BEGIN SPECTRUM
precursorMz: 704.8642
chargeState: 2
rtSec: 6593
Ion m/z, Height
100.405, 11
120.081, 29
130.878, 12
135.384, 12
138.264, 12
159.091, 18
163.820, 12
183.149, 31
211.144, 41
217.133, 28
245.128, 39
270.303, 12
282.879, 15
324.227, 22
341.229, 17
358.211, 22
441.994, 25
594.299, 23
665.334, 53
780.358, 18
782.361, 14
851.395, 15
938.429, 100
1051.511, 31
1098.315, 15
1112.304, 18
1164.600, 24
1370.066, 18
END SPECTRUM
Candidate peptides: {"FPLLSADAFANSR": 0.99}
Elemental formula: C64H97N17O19
Theoretical neutral mass: 1407.7147 Da
Explained intensity: 69%
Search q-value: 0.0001
Protein's organism: Sparus aurata
Neutral mass: 1407.714 Da
Peaks accounted for: 594.299 (y5) | 665.334 (y6) | 780.358 (y7) | 851.395 (y8) | 938.429 (y9) | 1051.511 (y10) | 1164.600 (y11) | 245.128 (b2) | 358.211 (b3) | 217.133 (a2) | 183.149 (int. PL-CO) | 211.144 (int. PL) | 324.227 (int. PLL) | 120.081 (immonium F)

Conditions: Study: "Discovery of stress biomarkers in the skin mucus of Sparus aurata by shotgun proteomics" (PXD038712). Sample organism: Sparus aurata. Recorded for this sample: material: skin mucus; treatment: hypoxia. Proteolysis: trypsin. The instrument was Q Exactive.